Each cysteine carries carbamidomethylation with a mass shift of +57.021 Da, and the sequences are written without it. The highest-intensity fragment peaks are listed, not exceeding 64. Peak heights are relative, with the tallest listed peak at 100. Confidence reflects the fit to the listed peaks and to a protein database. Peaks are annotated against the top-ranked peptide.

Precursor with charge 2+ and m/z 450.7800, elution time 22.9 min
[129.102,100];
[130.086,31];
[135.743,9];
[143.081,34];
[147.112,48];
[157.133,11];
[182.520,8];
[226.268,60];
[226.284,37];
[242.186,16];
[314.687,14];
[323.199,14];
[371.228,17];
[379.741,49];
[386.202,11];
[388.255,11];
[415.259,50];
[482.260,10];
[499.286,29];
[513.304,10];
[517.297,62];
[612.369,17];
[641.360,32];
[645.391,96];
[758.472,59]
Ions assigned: 147.112 = y1 | 388.255 = y3 | 517.297 = y4 | 645.391 = y5 | 323.199 = y5(2+) | 758.472 = y6 | 379.741 = y6(2+) | 415.259 = y7(2+) | 143.081 = b2 | 513.304 = b5 | 641.360 = b6 | 129.102 = y1-H2O | 130.086 = y1-NH3 | 242.186 = y2-H2O | 371.228 = y3-NH3 | 499.286 = y4-H2O | 314.687 = y5-NH3(2+) | 386.202 = int. KEQ
Suggested sequence: AALKEQIK (99%)
Modifications: none; Share of listed intensity explained: 82%; Cleavages seen: 7 of 7; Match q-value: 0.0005; Residues whose order the peaks leave open: none

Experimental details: Organisms in this study: Synechocystis sp. PCC 6803 and Chlamydomonas reinhardtii. Digitonin lysis, anti-VIPP1 (Protein A Dynabeads) or anti-FLAG M2 immunoprecipitation, SDS-PAGE, in-gel reduction, alkylation and trypsin digestion; nano-LC C18 with Orbitrap Exploris 480 FAIMS DDA or Orbitrap Astral DIA. Sample conditions: extract: co-immunoprecipitation eluate, in-gel trypsin digest. Proteolytic enzyme: trypsin. Fragment ions were generated by HCD.